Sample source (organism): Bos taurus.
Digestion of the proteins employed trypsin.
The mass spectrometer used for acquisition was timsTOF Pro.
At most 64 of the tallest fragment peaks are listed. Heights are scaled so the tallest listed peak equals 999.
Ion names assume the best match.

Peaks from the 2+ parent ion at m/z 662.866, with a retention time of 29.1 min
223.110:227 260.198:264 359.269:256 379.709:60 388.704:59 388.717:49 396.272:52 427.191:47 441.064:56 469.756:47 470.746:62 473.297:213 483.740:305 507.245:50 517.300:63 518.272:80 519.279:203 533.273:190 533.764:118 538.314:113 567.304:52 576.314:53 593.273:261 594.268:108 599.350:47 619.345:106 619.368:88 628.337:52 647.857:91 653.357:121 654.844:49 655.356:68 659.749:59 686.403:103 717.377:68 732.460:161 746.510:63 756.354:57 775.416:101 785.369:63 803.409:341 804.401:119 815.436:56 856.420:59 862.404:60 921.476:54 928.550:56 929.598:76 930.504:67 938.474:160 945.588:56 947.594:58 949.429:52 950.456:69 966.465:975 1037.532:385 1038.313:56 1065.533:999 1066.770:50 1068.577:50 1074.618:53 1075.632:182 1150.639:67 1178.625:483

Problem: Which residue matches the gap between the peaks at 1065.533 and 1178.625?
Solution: The match is leucine or isoleucine (L/I): gap 113.092, residue mass 113.084.

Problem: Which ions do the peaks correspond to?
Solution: 260.20 y2, 359.27 y3, 732.46 y6, 945.59 y8, 473.30 y8 2+, 1074.62 y9, 619.35 y10 2+, 593.27 b5, 803.41 b7, 966.47 b8, 483.74 b8 2+, 1065.53 b9, 533.27 b9 2+, 1178.63 b10, 928.55 y8-NH3, 949.43 b8-NH3, 223.11 a2, 775.42 a7, 938.47 a8

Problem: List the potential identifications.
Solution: SYEGRPIYVLK (high, 99%)

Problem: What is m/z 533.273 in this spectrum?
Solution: The peak at m/z 533.273 comes from b9 2+, that is, the first 9 residues (SYEGRPIYV), charge 2+.

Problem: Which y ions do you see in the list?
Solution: y2, y3, y6, y8, y9 and y10.

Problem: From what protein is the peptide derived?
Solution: Carboxypeptidase A1 (CPA1, P00730), residues 151 to 161.